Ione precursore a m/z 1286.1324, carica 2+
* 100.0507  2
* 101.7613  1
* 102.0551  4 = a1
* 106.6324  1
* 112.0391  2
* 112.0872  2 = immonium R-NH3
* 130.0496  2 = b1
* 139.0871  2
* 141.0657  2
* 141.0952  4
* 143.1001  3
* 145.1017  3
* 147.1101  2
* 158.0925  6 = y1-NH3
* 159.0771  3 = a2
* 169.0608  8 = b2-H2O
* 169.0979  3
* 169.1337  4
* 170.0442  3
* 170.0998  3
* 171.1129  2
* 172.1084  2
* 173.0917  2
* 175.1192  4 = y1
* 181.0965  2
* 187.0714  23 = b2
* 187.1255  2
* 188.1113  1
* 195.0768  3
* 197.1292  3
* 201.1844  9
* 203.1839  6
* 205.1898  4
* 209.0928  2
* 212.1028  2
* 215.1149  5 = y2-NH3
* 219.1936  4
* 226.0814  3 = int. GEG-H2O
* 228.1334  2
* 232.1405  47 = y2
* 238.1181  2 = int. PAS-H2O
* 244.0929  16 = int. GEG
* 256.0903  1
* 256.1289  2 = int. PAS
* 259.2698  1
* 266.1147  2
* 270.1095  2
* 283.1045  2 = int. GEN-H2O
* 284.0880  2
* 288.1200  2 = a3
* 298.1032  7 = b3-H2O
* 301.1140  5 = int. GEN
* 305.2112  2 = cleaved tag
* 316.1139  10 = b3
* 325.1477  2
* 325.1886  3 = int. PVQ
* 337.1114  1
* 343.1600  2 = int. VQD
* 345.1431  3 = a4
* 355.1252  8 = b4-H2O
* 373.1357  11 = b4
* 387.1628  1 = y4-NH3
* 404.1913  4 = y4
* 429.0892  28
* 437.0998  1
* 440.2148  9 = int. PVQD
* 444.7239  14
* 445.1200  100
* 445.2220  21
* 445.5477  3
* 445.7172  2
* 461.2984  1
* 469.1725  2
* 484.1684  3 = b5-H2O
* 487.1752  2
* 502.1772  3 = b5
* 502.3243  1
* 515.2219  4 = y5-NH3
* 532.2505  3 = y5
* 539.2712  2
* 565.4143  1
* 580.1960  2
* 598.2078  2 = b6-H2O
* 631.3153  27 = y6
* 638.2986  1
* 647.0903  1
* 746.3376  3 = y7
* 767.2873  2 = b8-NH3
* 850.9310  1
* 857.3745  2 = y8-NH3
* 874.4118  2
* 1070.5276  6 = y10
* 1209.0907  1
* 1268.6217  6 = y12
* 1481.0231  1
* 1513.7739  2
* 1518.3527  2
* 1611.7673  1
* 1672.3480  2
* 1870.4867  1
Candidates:
  [+42.0106]-SGEGENPASK[+304.2054]PTPVQDVQGDGR, probability 99%
PTMs: acetylation on the N-terminus and an iTRAQ 8-plex tag on K10 | Monoisotopic mass: 2570.2515 Da | Intensity explained: 47% | Measured neutral mass: 2570.250 Da | Stretches of unproven order: N6-K10, P11-T12, P13-Q15, G19-D20

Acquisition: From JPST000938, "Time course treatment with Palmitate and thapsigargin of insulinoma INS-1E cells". Species sampled: Rattus rattus. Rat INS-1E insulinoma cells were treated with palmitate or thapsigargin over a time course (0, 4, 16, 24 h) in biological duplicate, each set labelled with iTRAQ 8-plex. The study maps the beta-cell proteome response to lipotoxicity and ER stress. Experimental condition: material: INS-1E insulinoma cells; strain: INS-1E. Digestion: trypsin. Spectra were recorded on LTQ Orbitrap Velos using HCD fragmentation.